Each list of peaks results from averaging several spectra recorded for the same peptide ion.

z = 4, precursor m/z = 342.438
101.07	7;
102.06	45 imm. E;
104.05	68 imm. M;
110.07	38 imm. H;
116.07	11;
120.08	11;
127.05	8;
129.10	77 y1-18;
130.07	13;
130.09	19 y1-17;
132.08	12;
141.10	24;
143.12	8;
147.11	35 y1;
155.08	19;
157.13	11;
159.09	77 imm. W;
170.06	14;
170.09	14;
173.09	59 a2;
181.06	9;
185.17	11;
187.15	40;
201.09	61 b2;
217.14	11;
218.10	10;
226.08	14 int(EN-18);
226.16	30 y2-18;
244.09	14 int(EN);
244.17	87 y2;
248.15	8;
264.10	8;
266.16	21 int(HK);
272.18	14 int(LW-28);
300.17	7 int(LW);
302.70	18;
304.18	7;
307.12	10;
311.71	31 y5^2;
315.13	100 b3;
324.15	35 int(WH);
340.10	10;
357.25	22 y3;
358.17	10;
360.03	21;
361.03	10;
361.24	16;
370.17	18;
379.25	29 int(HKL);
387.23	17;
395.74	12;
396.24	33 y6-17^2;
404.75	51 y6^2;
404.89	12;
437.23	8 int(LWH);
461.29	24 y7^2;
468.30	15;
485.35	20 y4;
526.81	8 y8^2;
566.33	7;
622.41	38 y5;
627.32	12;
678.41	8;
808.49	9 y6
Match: AENMLWHKLPK
Probability: 0.99
Mods: none
Chemical formula: C63H99N17O15S
Bonds covered: 9 of 10
Residues whose order the peaks leave open: A1-E2

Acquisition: Origin (species): Escherichia coli. Fragmentation by HCD.